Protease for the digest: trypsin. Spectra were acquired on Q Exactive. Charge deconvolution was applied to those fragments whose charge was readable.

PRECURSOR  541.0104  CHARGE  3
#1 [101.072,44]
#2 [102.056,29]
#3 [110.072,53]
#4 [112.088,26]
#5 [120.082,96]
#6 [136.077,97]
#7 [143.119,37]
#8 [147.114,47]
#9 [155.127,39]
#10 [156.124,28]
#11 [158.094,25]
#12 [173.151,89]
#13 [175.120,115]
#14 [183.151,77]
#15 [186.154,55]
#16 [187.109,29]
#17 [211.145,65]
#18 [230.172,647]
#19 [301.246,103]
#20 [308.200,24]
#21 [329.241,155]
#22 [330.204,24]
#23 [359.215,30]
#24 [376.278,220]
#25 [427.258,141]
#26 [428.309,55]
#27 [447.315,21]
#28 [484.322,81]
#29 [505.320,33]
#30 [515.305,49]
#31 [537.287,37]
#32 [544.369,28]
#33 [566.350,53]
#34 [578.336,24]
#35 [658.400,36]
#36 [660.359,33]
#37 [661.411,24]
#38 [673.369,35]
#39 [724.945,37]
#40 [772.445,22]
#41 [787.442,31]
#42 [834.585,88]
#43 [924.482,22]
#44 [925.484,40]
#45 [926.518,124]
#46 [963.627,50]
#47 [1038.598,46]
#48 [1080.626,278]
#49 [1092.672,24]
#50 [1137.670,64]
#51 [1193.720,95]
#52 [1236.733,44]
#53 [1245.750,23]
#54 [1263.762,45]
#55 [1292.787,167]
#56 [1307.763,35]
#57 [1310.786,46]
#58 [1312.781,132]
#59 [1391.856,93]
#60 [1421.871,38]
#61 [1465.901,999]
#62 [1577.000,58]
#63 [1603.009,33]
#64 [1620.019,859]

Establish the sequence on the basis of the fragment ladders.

The precursor ion at m/z 541.0104 carries charge 3+, so its neutral mass is 1620.009 Da.

y series read C-terminus first; origin at water plus a proton (19.018):
y1 376.278: +357.260 = K(+229.16)
y3 834.585: +458.307 = a gap, perhaps K(+229.16) + T
y4 963.627: +129.042 = E
y5 1092.672: +129.045 = E
y6 1193.720: +101.048 = T
y7 1292.787: +99.067 = V
Intact peptide (MH+) less the final y ion: 328.23 = V with the terminal +229.16

b ladder from the N-terminus, baseline proton = 1.007:
b1 329.241: +328.234 = V with the terminal +229.16
b2 428.309: +99.068 = V
b4 658.400: +230.091 = a gap, perhaps E + T, or M + V
b5 787.442: +129.042 = E
b7 1245.750: +458.308 = a gap, perhaps K(+229.16) + T
What is left from the last b ion to MH+ less water: 357.26 = K(+229.16)

Sequence with mass gaps: (+229.16)-VVTEE(458.308 Da)K(+229.16).

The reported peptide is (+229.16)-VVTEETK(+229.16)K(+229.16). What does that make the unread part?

- TK(+229.16): calculated 458.306, observed 458.308
Calculated mass 1620.007 Da; observed 1620.009 Da.

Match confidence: 99%
Identified fragments: 102.06 [immonium E], 230.17 [intact tag], 301.25 [a1], 329.24 [b1], 376.28 [y1], 428.31 [b2], 658.40 [b4], 787.44 [b5], 834.59 [y3], 963.63 [y4], 1092.67 [y5], 1193.72 [y6], 1245.75 [b7], 1292.79 [y7]